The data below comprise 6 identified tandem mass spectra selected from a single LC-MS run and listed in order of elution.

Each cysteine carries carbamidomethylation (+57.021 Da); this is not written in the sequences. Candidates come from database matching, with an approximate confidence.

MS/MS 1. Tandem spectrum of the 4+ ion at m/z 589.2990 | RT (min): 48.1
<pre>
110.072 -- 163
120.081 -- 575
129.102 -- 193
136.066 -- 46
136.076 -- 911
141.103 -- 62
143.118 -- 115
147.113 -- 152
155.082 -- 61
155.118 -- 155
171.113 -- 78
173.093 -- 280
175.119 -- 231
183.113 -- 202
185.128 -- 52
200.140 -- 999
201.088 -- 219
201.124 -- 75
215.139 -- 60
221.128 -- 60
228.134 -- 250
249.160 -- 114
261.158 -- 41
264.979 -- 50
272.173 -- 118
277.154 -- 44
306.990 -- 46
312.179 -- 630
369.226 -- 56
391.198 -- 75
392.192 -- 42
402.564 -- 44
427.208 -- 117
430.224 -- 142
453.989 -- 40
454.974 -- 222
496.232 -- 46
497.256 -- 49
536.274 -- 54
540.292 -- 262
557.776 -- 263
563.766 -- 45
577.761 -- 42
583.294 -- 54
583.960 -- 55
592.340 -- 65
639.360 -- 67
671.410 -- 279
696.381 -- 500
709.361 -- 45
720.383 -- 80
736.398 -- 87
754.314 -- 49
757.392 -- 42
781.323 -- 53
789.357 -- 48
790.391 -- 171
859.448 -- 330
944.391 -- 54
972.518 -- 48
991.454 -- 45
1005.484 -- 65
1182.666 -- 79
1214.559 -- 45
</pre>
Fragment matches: 175.119 -> y1 | 312.179 -> y2 | 427.208 -> y3 | 540.292 -> y4 | 639.360 -> y5 | 696.381 -> y6 | 859.448 -> y7 | 430.224 -> y7^2 | 972.518 -> y8 | 1182.666 -> y10 | 583.294 -> y15^3 | 709.361 -> y18^3 | 228.134 -> b2 | 391.198 -> b3 | 200.140 -> a2 | 249.160 -> LY-28 internal | 277.154 -> LY internal | 110.072 -> H immonium | 136.076 -> Y immonium
Shortlist:
  NLYSQDNQHAPLLYGVLDHR at M+1: fairly high, 90%

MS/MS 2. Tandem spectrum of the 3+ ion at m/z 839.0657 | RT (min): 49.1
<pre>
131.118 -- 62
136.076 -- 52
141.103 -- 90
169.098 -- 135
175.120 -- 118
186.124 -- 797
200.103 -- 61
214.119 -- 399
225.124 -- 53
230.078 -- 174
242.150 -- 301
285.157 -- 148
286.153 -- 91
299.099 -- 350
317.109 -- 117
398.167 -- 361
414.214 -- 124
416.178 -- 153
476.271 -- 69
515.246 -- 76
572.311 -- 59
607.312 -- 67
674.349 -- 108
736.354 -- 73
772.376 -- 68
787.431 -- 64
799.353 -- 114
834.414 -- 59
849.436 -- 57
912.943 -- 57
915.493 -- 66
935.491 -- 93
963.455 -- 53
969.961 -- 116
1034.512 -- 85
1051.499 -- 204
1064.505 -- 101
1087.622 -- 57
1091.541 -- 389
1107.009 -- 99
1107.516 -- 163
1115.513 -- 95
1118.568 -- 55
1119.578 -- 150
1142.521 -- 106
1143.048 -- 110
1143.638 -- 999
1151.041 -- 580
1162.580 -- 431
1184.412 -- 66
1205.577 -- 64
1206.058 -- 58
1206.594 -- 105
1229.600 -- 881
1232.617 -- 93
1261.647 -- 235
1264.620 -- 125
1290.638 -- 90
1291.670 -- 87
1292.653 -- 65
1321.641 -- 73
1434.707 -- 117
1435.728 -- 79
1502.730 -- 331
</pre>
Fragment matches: 175.120 -> y1 | 674.349 -> y5 | 787.431 -> y6 | 915.493 -> y7 | 1290.638 -> y10 | 1502.730 -> y12 | 912.943 -> y15^2 | 969.961 -> y16^2 | 1051.499 -> y17^2 | 1115.513 -> y18^2 | 1151.041 -> y19^2 | 214.119 -> b2 | 285.157 -> b3 | 286.153 -> y2-18 | 1107.009 -> y18-17^2 | 1142.521 -> y19-17^2 | 186.124 -> a2 | 136.076 -> Y immonium | 1107.516 -> y18-17^2 iso1
Shortlist:
  NVAQYNANHPDFPMQIEQLER at M+1: fairly high, 90%

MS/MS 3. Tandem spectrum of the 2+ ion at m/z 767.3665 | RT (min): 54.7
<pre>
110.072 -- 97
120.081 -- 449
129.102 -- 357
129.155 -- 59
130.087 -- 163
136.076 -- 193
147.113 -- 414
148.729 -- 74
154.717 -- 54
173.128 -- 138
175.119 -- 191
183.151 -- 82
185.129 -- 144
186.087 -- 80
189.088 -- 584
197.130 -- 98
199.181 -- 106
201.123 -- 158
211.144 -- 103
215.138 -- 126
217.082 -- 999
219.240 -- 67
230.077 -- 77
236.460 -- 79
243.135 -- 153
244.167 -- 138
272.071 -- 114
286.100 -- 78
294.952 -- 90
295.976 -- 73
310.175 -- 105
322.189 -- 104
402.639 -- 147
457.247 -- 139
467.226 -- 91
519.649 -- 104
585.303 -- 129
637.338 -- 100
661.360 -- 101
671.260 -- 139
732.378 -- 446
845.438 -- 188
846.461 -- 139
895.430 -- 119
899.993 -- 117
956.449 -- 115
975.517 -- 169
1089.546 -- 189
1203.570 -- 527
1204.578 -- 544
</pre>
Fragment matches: 147.113 -> y1 | 310.175 -> y2 | 457.247 -> y3 | 585.303 -> y4 | 732.378 -> y5 | 1203.570 -> y9 | 217.082 -> b2 | 129.102 -> y1-18 | 130.087 -> y1-17 | 671.260 -> b6-17 | 189.088 -> a2 | 215.138 -> EI-28 internal | 230.077 -> DN internal | 243.135 -> EI internal | 120.081 -> F immonium | 136.076 -> Y immonium | 1204.578 -> y9 iso1
Shortlist:
  SEIDNELFQFYK at M+1: fairly high, 90%

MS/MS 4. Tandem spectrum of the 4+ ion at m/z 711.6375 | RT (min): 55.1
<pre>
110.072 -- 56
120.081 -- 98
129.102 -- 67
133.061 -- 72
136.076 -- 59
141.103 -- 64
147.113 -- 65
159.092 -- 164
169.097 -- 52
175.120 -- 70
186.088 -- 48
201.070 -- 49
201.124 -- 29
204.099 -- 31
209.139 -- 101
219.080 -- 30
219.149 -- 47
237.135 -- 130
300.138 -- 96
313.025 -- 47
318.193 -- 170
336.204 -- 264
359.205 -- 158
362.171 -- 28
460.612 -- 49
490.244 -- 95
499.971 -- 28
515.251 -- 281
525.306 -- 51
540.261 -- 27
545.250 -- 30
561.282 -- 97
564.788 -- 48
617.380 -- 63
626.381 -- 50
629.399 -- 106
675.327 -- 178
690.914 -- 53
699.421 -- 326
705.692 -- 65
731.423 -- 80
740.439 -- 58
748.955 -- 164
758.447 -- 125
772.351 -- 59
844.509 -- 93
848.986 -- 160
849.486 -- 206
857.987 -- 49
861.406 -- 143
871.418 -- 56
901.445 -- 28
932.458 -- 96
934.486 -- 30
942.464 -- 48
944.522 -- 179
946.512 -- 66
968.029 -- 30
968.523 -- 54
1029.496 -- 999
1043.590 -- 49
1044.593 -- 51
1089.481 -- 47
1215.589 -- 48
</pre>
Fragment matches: 175.120 -> y1 | 359.205 -> y3 | 490.244 -> y4 | 561.282 -> y5 | 675.327 -> y6 | 861.406 -> y7 | 1029.496 -> y9 | 515.251 -> y9^2 | 564.788 -> y10^2 | 1215.589 -> y11 | 237.135 -> b2 | 336.204 -> b3 | 617.380 -> b6 | 731.423 -> b7 | 844.509 -> b8 | 699.421 -> b13^2 | 748.955 -> b14^2 | 857.987 -> b16^2 | 318.193 -> b3-18 | 626.381 -> b12-18^2 | 690.914 -> b13-17^2 | 740.439 -> b14-17^2 | 848.986 -> b16-18^2 | 849.486 -> b16-17^2 | 209.139 -> a2 | 141.103 -> PA-28 internal | 169.097 -> PA internal | 186.088 -> AN internal | 201.070 -> MS-18 internal | 201.124 -> VT internal | 219.080 -> MS internal | 300.138 -> AMP internal | 525.306 -> PVTQV internal | 540.261 -> PAWNA internal | 110.072 -> H immonium | 159.092 -> W immonium
Shortlist:
  HVVPLANLKPVTQVMSVPAWNAMPSR at M+1: fairly high, 90%

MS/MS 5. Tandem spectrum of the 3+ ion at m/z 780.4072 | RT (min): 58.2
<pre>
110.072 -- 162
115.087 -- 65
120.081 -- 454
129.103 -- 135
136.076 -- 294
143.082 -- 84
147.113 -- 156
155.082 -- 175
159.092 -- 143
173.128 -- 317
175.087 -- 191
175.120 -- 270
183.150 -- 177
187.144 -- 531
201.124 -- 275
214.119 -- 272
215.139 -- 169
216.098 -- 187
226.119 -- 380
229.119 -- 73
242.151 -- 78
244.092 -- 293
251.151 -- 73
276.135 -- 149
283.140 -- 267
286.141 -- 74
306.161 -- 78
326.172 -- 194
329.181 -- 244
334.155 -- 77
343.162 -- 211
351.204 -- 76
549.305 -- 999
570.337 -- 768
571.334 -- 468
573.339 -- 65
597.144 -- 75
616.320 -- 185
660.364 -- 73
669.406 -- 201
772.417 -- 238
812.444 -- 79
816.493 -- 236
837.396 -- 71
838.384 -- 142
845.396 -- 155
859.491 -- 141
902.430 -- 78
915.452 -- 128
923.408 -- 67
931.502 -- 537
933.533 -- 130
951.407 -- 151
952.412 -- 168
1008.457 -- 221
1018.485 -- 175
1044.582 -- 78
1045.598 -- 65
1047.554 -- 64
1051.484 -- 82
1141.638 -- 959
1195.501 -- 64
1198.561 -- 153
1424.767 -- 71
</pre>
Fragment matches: 175.120 -> y1 | 570.337 -> y5 | 669.406 -> y6 | 931.502 -> y8 | 1044.582 -> y9 | 1141.638 -> y10 | 244.092 -> b2 | 343.162 -> b3 | 915.452 -> b9 | 216.098 -> a2 | 283.140 -> GPQ internal | 326.172 -> PID internal | 120.081 -> F immonium
Shortlist:
  NEVTDSGIVGPQPIDFVPNALR at M+1: fairly high, 85%

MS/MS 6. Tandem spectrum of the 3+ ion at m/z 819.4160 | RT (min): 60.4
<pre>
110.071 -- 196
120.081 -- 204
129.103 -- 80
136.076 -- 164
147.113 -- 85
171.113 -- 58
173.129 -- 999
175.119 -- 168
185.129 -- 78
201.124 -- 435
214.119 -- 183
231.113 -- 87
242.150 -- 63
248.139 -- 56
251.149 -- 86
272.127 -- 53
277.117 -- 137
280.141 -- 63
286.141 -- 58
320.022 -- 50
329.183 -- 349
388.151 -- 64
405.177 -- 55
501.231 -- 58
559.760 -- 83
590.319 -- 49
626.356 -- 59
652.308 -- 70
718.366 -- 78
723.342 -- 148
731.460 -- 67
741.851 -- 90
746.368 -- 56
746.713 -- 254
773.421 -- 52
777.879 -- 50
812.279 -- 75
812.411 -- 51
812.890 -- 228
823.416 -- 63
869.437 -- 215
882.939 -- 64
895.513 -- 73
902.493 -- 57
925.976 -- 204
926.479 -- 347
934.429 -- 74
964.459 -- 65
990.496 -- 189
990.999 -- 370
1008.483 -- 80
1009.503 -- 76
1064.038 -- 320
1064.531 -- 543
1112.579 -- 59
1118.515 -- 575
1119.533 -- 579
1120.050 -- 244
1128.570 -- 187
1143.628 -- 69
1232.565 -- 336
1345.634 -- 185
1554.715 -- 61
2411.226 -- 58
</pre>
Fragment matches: 175.119 -> y1 | 934.429 -> y7 | 1118.515 -> y9 | 559.760 -> y9^2 | 1232.565 -> y10 | 1345.634 -> y11 | 741.851 -> y12^2 | 812.890 -> y14^2 | 925.976 -> y16^2 | 990.496 -> y17^2 | 1064.038 -> y18^2 | 201.124 -> b2 | 329.183 -> b3 | 902.493 -> b8 | 869.437 -> b16^2 | 1119.533 -> y19-17^2 | 173.129 -> a2 | 185.129 -> IA internal | 242.150 -> LQ internal | 251.149 -> HL internal | 277.117 -> FE internal | 280.141 -> AAH internal | 405.177 -> QFE internal | 110.071 -> H immonium | 120.081 -> F immonium | 926.479 -> y16^2 iso1 | 990.999 -> y17^2 iso1 | 1064.531 -> y18^2 iso1
Shortlist:
  SLQFELIAAHLNPSDTEEWVR at M+1: fairly high, 90%

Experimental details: Sampled organism(s): Homo sapiens. Digestion protease: trypsin. Tandem mass spectra were obtained by HCD.